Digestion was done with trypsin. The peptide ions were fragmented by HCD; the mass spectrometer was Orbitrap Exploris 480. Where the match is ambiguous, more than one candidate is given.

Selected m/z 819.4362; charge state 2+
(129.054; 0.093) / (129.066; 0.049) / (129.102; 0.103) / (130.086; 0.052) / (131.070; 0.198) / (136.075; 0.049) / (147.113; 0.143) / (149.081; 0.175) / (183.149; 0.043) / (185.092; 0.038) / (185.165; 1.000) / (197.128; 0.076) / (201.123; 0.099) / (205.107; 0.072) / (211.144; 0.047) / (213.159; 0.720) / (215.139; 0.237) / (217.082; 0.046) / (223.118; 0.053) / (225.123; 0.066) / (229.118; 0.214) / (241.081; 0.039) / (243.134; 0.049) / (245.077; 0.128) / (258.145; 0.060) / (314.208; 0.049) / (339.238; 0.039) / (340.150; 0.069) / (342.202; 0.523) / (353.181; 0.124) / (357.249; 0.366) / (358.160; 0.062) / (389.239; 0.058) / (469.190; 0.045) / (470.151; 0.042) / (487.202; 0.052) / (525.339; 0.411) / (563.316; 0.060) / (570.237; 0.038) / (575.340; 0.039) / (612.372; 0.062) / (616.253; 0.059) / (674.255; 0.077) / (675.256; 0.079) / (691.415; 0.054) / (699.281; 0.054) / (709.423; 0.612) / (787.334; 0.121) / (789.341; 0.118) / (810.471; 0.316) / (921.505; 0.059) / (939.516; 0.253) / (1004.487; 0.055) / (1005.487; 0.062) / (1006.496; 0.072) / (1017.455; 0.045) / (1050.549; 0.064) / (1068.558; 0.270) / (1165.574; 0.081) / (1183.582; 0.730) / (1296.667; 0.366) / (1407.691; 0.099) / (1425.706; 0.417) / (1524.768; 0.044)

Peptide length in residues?
Residue count: 15.

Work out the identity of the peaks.
147.113 y1 +K, 357.249 y3 +PL, 525.339 y5 +PA, 612.372 y6 +S, 709.423 y7 +P, 810.471 y8 +T, 939.516 y9 +E, 1068.558 y10 +E, 1183.582 y11 +D, 1296.667 y12 +I, 1425.706 y13 +E, 1524.768 y14 +V, 213.159 b2 +IV, 342.202 b3 +E, 129.102 y1-H2O, 130.086 y1-NH3, 339.238 y3-H2O, 691.415 y7-H2O, 921.505 y9-H2O, 1050.549 y10-H2O, 1165.574 y11-H2O, 1407.691 y13-H2O, 185.165 a2, 314.208 a3, 183.149 int PL-CO, 185.092 int PS, 201.123 int VE-CO, 211.144 int PL, 215.139 int EI-CO, 217.082 int DE-CO, 225.123 int EI-H2O, 229.118 int VE, 243.134 int EI, 245.077 int DE, 340.150 int EID-H2O, 353.181 int PSPA, 358.160 int EID, 487.202 int EIDE, 563.316 int PSPAPL

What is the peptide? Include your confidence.
- IVEIDEETPSPAPLK: 0.99

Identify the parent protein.
FK506-binding protein (AXG93_3719s1300, A0A176VMF6), residues 178 to 192 (other genes whose proteins hold it: 1).

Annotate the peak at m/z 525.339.
m/z 525.339 is identified as y5, representing the last 5 residues (PAPLK), charge 1+.

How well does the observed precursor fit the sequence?
The calculated value is m/z 819.4353, and the resulting error is +1.1 ppm.

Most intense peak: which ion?
Ion: a2. m/z: 185.165. Corresponds to the first 2 residues (IV), charge 1+, minus CO.